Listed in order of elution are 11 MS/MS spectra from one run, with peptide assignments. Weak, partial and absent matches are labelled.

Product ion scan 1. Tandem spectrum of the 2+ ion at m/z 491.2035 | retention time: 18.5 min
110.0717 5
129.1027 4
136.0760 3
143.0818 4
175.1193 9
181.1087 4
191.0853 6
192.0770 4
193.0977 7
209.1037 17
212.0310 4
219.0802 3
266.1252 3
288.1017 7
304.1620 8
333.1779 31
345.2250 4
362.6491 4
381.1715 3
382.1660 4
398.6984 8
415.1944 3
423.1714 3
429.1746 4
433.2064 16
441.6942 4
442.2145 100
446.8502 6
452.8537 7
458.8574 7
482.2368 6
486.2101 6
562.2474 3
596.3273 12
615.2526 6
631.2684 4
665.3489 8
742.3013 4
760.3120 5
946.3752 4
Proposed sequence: SMS(+79.97)GGHGLR [confident, 99%]
Peak assignments:
110.0717 5 imm H
129.1027 4 ?
136.0760 3 ?
143.0818 4 ?
175.1193 9 y1
181.1087 4 ?
191.0853 6 a2
192.0770 4 ?
193.0977 7 ?
209.1037 17 ?
212.0310 4 ?
219.0802 3 b2
266.1252 3 ?
288.1017 7 b3-H3PO4
304.1620 8 ?
333.1779 31 y7-H3PO4^2
345.2250 4 y3
362.6491 4 ?
381.1715 3 ?
382.1660 4 y7^2
398.6984 8 y8-H3PO4^2
415.1944 3 ?
423.1714 3 ?
429.1746 4 ?
433.2064 16 ?
441.6942 4 ?
442.2145 100 prec-H3PO4^2
446.8502 6 ?
452.8537 7 ?
458.8574 7 ?
482.2368 6 ?
486.2101 6 ?
562.2474 3 ?
596.3273 12 y6
615.2526 6 ?
631.2684 4 ?
665.3489 8 y7-H3PO4
742.3013 4 ?
760.3120 5 ?
946.3752 4 ?

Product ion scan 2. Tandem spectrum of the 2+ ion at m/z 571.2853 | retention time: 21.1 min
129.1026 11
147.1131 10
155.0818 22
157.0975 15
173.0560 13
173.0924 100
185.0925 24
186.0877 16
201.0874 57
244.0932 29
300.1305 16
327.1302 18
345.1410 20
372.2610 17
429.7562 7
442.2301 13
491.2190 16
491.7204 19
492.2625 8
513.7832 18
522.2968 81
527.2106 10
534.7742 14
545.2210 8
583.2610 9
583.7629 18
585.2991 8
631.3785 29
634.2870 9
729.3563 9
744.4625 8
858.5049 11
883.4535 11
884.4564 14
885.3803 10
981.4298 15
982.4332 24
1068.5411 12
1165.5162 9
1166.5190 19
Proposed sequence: ANNLSSLS(+79.97)KK [doubtful, 35%]; alternatively ANNLS(+79.97)SLSKK [doubtful, 30%]; alternatively ANNLSS(+79.97)LSKK [doubtful, 25%]
Peak assignments (best match):
129.1026 11 y1-H2O
147.1131 10 y1
155.0818 22 ?
157.0975 15 ?
173.0560 13 ?
173.0924 100 ?
185.0925 24 ?
186.0877 16 b2
201.0874 57 ?
244.0932 29 ?
300.1305 16 b3
327.1302 18 ?
345.1410 20 ?
372.2610 17 ?
429.7562 7 y8-H3PO4^2
442.2301 13 ?
491.2190 16 ?
491.7204 19 ?
492.2625 8 ?
513.7832 18 ?
522.2968 81 prec-H3PO4^2
527.2106 10 ?
534.7742 14 ?
545.2210 8 ?
583.2610 9 ?
583.7629 18 ?
585.2991 8 ?
631.3785 29 y6-H3PO4
634.2870 9 ?
729.3563 9 y6
744.4625 8 y7-H3PO4
858.5049 11 y8-H3PO4
883.4535 11 ?
884.4564 14 ?
885.3803 10 ?
981.4298 15 ?
982.4332 24 ?
1068.5411 12 ?
1165.5162 9 ?
1166.5190 19 ?

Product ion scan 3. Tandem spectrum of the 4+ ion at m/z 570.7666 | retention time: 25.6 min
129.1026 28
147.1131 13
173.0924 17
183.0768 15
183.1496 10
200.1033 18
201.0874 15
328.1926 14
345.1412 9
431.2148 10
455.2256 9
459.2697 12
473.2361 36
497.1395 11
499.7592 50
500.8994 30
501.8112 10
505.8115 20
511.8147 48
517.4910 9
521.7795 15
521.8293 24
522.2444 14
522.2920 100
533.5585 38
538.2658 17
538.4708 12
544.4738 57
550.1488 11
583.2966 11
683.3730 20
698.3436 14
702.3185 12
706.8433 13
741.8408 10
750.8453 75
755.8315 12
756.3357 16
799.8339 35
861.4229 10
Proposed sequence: KGEGTTTAEAAPATGS(+79.97)KPDEPGK [doubtful, 30%]; alternatively KGEGTTTAEAAPAT(+79.97)GSKPDEPGK [doubtful, 25%]
Peak assignments (best match):
129.1026 28 y1-H2O
147.1131 13 y1
173.0924 17 ?
183.0768 15 ?
183.1496 10 ?
200.1033 18 ?
201.0874 15 ?
328.1926 14 ?
345.1412 9 ?
431.2148 10 ?
455.2256 9 b5-H2O
459.2697 12 ?
473.2361 36 b5
497.1395 11 ?
499.7592 50 ?
500.8994 30 ?
501.8112 10 ?
505.8115 20 ?
511.8147 48 ?
517.4910 9 ?
521.7795 15 ?
521.8293 24 ?
522.2444 14 ?
522.2920 100 ?
533.5585 38 ?
538.2658 17 ?
538.4708 12 ?
544.4738 57 ?
550.1488 11 ?
583.2966 11 y12-H3PO4^2
683.3730 20 ?
698.3436 14 ?
702.3185 12 ?
706.8433 13 b16-H3PO4^2
741.8408 10 ?
750.8453 75 ?
755.8315 12 b16^2
756.3357 16 b16^2 isotope
799.8339 35 ?
861.4229 10 ?

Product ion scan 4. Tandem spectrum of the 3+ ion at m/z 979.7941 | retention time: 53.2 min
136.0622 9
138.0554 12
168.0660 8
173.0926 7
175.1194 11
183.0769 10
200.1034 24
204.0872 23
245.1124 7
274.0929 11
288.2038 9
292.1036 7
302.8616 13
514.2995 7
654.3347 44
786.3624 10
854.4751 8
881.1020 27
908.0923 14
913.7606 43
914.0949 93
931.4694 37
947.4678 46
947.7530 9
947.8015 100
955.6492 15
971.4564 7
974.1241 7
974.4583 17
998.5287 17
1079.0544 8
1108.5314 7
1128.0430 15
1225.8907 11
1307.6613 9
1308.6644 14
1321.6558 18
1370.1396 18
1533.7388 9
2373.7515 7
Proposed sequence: AQPSDNAPAKGNKSPS(+79.97)PPDGSPAATPEIR [leaning, 70%]; alternatively AQPSDNAPAKGNKS(+79.97)PSPPDGSPAATPEIR [doubtful, 15%]
Peak assignments (best match):
136.0622 9 ?
138.0554 12 ?
168.0660 8 ?
173.0926 7 ?
175.1194 11 y1
183.0769 10 b2-NH3
200.1034 24 b2
204.0872 23 ?
245.1124 7 ?
274.0929 11 ?
288.2038 9 y2
292.1036 7 ?
302.8616 13 ?
514.2995 7 y4
654.3347 44 y13^2
786.3624 10 y15^2
854.4751 8 y8
881.1020 27 ?
908.0923 14 ?
913.7606 43 ?
914.0949 93 ?
931.4694 37 ?
947.4678 46 ?
947.7530 9 ?
947.8015 100 ?
955.6492 15 ?
971.4564 7 ?
974.1241 7 prec-NH3^3
974.4583 17 prec-NH3^3 isotope
998.5287 17 y10
1079.0544 8 ?
1108.5314 7 ?
1128.0430 15 ?
1225.8907 11 ?
1307.6613 9 y13
1308.6644 14 y13 isotope
1321.6558 18 ?
1370.1396 18 ?
1533.7388 9 ?
2373.7515 7 ?

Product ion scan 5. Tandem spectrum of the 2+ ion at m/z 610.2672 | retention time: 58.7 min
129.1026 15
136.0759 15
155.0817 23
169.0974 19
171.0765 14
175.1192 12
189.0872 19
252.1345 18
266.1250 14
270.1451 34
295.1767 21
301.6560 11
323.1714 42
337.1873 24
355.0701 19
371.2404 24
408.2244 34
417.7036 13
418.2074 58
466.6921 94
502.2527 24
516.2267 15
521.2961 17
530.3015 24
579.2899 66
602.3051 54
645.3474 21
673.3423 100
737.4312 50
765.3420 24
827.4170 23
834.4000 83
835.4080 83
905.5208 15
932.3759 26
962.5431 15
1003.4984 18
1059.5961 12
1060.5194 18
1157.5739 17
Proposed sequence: STVPTDFSS(+79.97)AK [doubtful, 35%]; alternatively STVPTDFS(+79.97)SAK [doubtful, 20%]
Peak assignments (best match):
129.1026 15 y1-H2O
136.0759 15 ?
155.0817 23 ?
169.0974 19 ?
171.0765 14 b2-H2O
175.1192 12 ?
189.0872 19 b2
252.1345 18 ?
266.1250 14 ?
270.1451 34 b3-H2O
295.1767 21 ?
301.6560 11 ?
323.1714 42 ?
337.1873 24 ?
355.0701 19 ?
371.2404 24 ?
408.2244 34 ?
417.7036 13 y8-H3PO4^2
418.2074 58 ?
466.6921 94 y8^2
502.2527 24 ?
516.2267 15 y9^2
521.2961 17 ?
530.3015 24 ?
579.2899 66 ?
602.3051 54 ?
645.3474 21 ?
673.3423 100 ?
737.4312 50 ?
765.3420 24 ?
827.4170 23 ?
834.4000 83 y8-H3PO4
835.4080 83 y8-H3PO4 isotope
905.5208 15 ?
932.3759 26 y8
962.5431 15 ?
1003.4984 18 ?
1059.5961 12 ?
1060.5194 18 ?
1157.5739 17 ?

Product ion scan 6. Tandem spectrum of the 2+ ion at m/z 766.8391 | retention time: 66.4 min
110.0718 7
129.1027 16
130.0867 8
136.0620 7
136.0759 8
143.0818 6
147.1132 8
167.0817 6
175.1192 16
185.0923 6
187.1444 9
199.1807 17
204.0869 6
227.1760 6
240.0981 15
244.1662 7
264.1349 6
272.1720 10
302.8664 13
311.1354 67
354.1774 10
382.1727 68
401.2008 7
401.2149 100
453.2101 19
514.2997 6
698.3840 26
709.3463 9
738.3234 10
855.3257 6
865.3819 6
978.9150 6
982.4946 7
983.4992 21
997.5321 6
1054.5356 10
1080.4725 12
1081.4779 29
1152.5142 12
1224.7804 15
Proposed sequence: (-17.03)-QQAAASQS(+79.97)PSLPER [confident, 98%]
Peak assignments:
110.0718 7 ?
129.1027 16 ?
130.0867 8 ?
136.0620 7 ?
136.0759 8 ?
143.0818 6 internal AA
147.1132 8 ?
167.0817 6 internal PS-H2O
175.1192 16 y1
185.0923 6 internal PS
187.1444 9 ?
199.1807 17 ?
204.0869 6 ?
227.1760 6 ?
240.0981 15 b2
244.1662 7 ?
264.1349 6 ?
272.1720 10 ?
302.8664 13 ?
311.1354 67 b3
354.1774 10 a4
382.1727 68 b4
401.2008 7 ?
401.2149 100 y3
453.2101 19 b5
514.2997 6 y4
698.3840 26 y6
709.3463 9 ?
738.3234 10 ?
855.3257 6 ?
865.3819 6 y7
978.9150 6 ?
982.4946 7 y9-H3PO4
983.4992 21 ?
997.5321 6 ?
1054.5356 10 ?
1080.4725 12 y9
1081.4779 29 ?
1152.5142 12 ?
1224.7804 15 ?

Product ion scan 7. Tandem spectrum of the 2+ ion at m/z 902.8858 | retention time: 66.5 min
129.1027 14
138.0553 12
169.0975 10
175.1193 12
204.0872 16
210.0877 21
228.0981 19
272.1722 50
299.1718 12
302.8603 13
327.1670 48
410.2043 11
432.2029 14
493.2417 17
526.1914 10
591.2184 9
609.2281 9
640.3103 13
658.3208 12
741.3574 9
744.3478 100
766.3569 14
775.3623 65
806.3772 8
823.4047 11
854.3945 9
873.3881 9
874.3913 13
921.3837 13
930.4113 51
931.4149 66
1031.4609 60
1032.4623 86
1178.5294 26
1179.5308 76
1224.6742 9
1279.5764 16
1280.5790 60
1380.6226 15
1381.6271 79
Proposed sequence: ASS(+79.97)VTTFTGEPNTC(+57.02)PR [leaning, 70%]; alternatively AS(+79.97)SVTTFTGEPNTC(+57.02)PR [doubtful, 30%]
Peak assignments (best match):
129.1027 14 ?
138.0553 12 ?
169.0975 10 ?
175.1193 12 y1
204.0872 16 ?
210.0877 21 ?
228.0981 19 b3-H3PO4
272.1722 50 y2
299.1718 12 ?
302.8603 13 ?
327.1670 48 b4-H3PO4
410.2043 11 ?
432.2029 14 y3
493.2417 17 ?
526.1914 10 b5
591.2184 9 ?
609.2281 9 b6-H2O
640.3103 13 ?
658.3208 12 ?
741.3574 9 ?
744.3478 100 y6
766.3569 14 ?
775.3623 65 ?
806.3772 8 ?
823.4047 11 ?
854.3945 9 ?
873.3881 9 y7
874.3913 13 ?
921.3837 13 ?
930.4113 51 y8
931.4149 66 ?
1031.4609 60 y9
1032.4623 86 ?
1178.5294 26 y10
1179.5308 76 ?
1224.6742 9 ?
1279.5764 16 y11
1280.5790 60 ?
1380.6226 15 y12
1381.6271 79 ?

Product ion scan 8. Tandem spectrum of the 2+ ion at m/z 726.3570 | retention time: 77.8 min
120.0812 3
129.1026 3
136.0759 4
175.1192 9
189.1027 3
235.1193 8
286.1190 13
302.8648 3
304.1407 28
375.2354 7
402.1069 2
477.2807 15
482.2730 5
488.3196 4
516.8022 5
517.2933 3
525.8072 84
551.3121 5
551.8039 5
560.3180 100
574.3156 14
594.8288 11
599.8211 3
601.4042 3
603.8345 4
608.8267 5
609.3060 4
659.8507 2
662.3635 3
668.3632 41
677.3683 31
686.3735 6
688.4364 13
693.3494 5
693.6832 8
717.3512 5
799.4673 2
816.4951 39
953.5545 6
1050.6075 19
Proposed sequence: FSS(+79.97)PHQSLLSIR [confident, 99%]
Peak assignments:
120.0812 3 imm F
129.1026 3 ?
136.0759 4 ?
175.1192 9 y1
189.1027 3 ?
235.1193 8 internal PH
286.1190 13 ?
302.8648 3 ?
304.1407 28 ?
375.2354 7 y3
402.1069 2 b3
477.2807 15 y8^2
482.2730 5 ?
488.3196 4 y4
516.8022 5 y9-H2O^2
517.2933 3 y9-NH3^2
525.8072 84 y9^2
551.3121 5 ?
551.8039 5 ?
560.3180 100 y10-H3PO4^2
574.3156 14 ?
594.8288 11 ?
599.8211 3 ?
601.4042 3 y5
603.8345 4 y11-H3PO4^2
608.8267 5 ?
609.3060 4 y10^2
659.8507 2 ?
662.3635 3 ?
668.3632 41 ?
677.3683 31 prec-H3PO4^2
686.3735 6 ?
688.4364 13 y6
693.3494 5 ?
693.6832 8 ?
717.3512 5 prec-H2O^2
799.4673 2 y7-NH3
816.4951 39 y7
953.5545 6 y8
1050.6075 19 y9

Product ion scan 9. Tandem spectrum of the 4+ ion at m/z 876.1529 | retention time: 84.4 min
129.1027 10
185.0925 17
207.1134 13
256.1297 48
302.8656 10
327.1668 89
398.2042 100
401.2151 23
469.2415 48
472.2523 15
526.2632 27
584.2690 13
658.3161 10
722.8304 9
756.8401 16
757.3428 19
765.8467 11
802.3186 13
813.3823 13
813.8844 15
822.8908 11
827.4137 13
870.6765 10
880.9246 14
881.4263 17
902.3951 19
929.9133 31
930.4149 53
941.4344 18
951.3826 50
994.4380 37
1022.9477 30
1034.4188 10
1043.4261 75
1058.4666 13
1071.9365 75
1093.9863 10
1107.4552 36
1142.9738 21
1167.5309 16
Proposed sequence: SFSSGLHHSLSSSESLPGSPTHSLS(+79.97)PSPTTPC(+57.02)R [doubtful, 25%]; alternatively SFSSGLHHSLSSSESLPGSPTHSLSPS(+79.97)PTTPC(+57.02)R [doubtful, 5%]; alternatively SFSSGLHHSLSSSESLPGS(+79.97)PTHSLSPSPTTPC(+57.02)R [doubtful, 5%]; alternatively SFSSGLHHSLSSSESLPGSPTHS(+79.97)LSPSPTTPC(+57.02)R [doubtful, 5%]
Peak assignments (best match):
129.1027 10 ?
185.0925 17 ?
207.1134 13 a2
256.1297 48 ?
302.8656 10 ?
327.1668 89 ?
398.2042 100 ?
401.2151 23 ?
469.2415 48 ?
472.2523 15 ?
526.2632 27 ?
584.2690 13 ?
658.3161 10 ?
722.8304 9 ?
756.8401 16 b15-H2O^2
757.3428 19 b15-H2O^2 isotope
765.8467 11 b15^2
802.3186 13 ?
813.3823 13 b16-H2O^2
813.8844 15 b16-H2O^2 isotope
822.8908 11 ?
827.4137 13 ?
870.6765 10 ?
880.9246 14 y17-H3PO4^2
881.4263 17 y17-H3PO4^2 isotope
902.3951 19 ?
929.9133 31 y17^2
930.4149 53 y17^2 isotope
941.4344 18 ?
951.3826 50 ?
994.4380 37 ?
1022.9477 30 ?
1034.4188 10 ?
1043.4261 75 ?
1058.4666 13 ?
1071.9365 75 ?
1093.9863 10 ?
1107.4552 36 ?
1142.9738 21 ?
1167.5309 16 ?

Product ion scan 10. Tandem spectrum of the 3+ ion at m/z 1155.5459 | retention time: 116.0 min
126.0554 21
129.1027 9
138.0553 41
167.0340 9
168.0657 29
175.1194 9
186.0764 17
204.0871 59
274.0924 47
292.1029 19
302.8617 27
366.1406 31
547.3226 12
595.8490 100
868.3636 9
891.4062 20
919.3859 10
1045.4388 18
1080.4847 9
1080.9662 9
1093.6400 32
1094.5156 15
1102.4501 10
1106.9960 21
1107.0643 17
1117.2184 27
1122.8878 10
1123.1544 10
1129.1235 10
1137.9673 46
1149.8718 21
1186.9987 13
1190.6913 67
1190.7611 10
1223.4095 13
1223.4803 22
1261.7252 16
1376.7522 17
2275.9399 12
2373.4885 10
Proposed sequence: S(+79.97)PSSPIHEEDEEKLSEDVDAPPPLGGAELALR [tentative, 40%]; alternatively SPSS(+79.97)PIHEEDEEKLSEDVDAPPPLGGAELALR [doubtful, 15%]
Peak assignments (best match):
126.0554 21 ?
129.1027 9 ?
138.0553 41 ?
167.0340 9 ?
168.0657 29 ?
175.1194 9 y1
186.0764 17 ?
204.0871 59 ?
274.0924 47 ?
292.1029 19 ?
302.8617 27 ?
366.1406 31 ?
547.3226 12 y11^2
595.8490 100 y12^2
868.3636 9 ?
891.4062 20 ?
919.3859 10 ?
1045.4388 18 ?
1080.4847 9 ?
1080.9662 9 ?
1093.6400 32 y11
1094.5156 15 ?
1102.4501 10 b19^2
1106.9960 21 ?
1107.0643 17 ?
1117.2184 27 ?
1122.8878 10 prec-H3PO4^3
1123.1544 10 ?
1129.1235 10 ?
1137.9673 46 b20^2
1149.8718 21 prec-NH3^3
1186.9987 13 ?
1190.6913 67 y12
1190.7611 10 ?
1223.4095 13 ?
1223.4803 22 ?
1261.7252 16 y13
1376.7522 17 y14
2275.9399 12 ?
2373.4885 10 ?

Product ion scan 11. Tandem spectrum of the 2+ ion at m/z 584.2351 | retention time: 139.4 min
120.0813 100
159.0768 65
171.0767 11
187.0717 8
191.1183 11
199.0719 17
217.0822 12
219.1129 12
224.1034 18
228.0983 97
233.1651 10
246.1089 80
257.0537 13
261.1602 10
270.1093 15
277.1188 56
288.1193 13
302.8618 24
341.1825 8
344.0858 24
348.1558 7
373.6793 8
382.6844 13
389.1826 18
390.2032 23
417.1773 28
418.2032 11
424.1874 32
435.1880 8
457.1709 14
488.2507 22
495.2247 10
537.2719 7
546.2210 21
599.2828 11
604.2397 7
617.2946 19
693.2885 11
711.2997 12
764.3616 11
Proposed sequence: ESAFEFLSS(+79.97)A [fairly confident, 95%]
Peak assignments:
120.0813 100 imm F
159.0768 65 y2-H3PO4
171.0767 11 ?
187.0717 8 ?
191.1183 11 internal AF-CO
199.0719 17 b2-H2O
217.0822 12 b2
219.1129 12 internal AF
224.1034 18 ?
228.0983 97 ?
233.1651 10 internal FL-CO
246.1089 80 y3-H3PO4
257.0537 13 y2
261.1602 10 internal FL
270.1093 15 b3-H2O
277.1188 56 internal FE
288.1193 13 b3
302.8618 24 ?
341.1825 8 ?
344.0858 24 y3
348.1558 7 internal AFE
373.6793 8 ?
382.6844 13 ?
389.1826 18 ?
390.2032 23 internal EFL
417.1773 28 b4-H2O
418.2032 11 ?
424.1874 32 internal FEF
435.1880 8 b4
457.1709 14 y4
488.2507 22 ?
495.2247 10 internal AFEF
537.2719 7 internal FEFL
546.2210 21 b5-H2O
599.2828 11 ?
604.2397 7 y5
617.2946 19 ?
693.2885 11 b6-H2O
711.2997 12 b6
764.3616 11 ?

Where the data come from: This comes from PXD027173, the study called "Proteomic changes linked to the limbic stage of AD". The sample under study is from Homo sapiens. Cryostat sections lysed in SDS/DTT, alkylated, ethanol precipitated; lysines chemically acetylated with NAS-d3 for global/acetylome, or Fe(III)-IMAC phosphopeptide enrichment; tryptic digestion; nanoLC C18 on Q Exactive HF-X, top20 or top15 DDA. Experimental condition: material: brain tissue, entorhinal cortex; clinical group: Alzheimer's disease (Braak stage III-IV); extract: Fe(III)-IMAC phosphopeptide enrichment. Digested with trypsin. Peptides were fragmented with HCD.